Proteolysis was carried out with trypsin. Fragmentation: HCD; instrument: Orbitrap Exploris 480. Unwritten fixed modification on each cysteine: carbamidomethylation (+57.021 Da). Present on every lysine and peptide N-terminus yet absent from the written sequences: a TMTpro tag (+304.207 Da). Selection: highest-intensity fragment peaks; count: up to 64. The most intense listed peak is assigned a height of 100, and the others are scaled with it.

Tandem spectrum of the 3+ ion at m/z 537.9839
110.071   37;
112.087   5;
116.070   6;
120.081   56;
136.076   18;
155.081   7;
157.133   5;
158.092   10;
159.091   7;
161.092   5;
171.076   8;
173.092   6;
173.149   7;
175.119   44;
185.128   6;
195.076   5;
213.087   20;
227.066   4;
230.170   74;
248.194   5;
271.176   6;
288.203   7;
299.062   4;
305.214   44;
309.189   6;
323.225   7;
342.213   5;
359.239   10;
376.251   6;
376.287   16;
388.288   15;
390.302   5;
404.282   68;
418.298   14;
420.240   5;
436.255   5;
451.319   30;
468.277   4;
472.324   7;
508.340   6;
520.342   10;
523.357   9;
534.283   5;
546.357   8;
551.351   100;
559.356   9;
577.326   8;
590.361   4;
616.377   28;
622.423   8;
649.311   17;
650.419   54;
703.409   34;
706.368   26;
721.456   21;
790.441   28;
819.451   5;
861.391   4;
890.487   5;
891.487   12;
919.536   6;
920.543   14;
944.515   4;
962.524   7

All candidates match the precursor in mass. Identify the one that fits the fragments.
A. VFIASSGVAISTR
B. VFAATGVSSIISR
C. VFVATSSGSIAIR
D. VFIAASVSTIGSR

Answer: C

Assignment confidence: 99%
Annotated peaks: 175.119 -> y1+; 288.203 -> y2+; 359.239 -> y3+; 472.324 -> y4+; 559.356 -> y5+; 616.377 -> y6+; 703.409 -> y7+; 790.441 -> y8+; 891.487 -> y9+; 962.524 -> y10+; 404.282 -> b1+; 551.351 -> b2+; 650.419 -> b3+; 721.456 -> b4+; 158.092 -> y1-NH3+; 271.176 -> y2-NH3+; 342.213 -> y3-NH3+; 944.515 -> y10-H2O+; 376.287 -> a1+; 523.357 -> a2+; 622.423 -> a3+; 155.081 -> AT-H2O internal; 157.133 -> IA-CO internal; 173.092 -> AT internal; 185.128 -> IA internal; 112.087 -> immonium R-NH3; 120.081 -> immonium F; 305.214 -> whole tag